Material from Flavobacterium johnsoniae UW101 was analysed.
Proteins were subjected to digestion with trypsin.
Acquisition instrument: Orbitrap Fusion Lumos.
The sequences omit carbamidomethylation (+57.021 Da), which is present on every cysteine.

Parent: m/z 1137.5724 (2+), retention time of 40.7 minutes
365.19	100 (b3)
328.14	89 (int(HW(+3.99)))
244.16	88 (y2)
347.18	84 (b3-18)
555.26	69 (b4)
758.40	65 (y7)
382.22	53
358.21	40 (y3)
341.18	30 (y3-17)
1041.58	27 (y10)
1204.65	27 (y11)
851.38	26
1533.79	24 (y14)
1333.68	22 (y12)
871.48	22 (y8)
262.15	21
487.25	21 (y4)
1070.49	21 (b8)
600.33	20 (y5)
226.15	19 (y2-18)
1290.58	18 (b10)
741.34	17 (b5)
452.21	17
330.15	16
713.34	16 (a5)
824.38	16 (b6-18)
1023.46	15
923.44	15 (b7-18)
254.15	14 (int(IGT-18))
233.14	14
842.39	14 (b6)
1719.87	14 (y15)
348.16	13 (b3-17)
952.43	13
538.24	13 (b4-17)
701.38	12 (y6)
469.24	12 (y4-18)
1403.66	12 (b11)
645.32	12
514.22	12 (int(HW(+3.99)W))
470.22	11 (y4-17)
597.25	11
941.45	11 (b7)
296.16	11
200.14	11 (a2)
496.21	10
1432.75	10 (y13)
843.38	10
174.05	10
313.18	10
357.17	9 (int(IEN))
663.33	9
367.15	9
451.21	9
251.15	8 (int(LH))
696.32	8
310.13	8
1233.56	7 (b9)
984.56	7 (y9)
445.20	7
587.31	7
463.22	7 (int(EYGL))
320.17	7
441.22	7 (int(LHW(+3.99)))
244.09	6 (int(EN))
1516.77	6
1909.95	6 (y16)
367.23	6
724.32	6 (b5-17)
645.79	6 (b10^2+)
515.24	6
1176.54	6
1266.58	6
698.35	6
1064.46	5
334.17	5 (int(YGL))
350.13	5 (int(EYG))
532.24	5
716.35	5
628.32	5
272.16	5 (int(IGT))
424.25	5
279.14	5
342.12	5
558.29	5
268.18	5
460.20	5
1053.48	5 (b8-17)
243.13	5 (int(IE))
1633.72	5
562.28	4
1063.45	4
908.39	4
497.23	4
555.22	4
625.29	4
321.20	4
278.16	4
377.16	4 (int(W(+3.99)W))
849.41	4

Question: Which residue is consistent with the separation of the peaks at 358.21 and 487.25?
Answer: The residue mass of glutamate (E) is 129.04, which matches the gap of 129.04.

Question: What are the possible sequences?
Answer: NLHW(+3.99)WTVEYGLIGTIENPK, 0.90

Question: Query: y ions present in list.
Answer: y2, y3, y4, y5, y6, y7, y8, y9, y10, y11, y12, y13, y14, y15 and y16.

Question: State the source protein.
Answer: Aromatic amino acid hydroxylase (Fjoh_1902, A5FIM7), residues 214 to 232.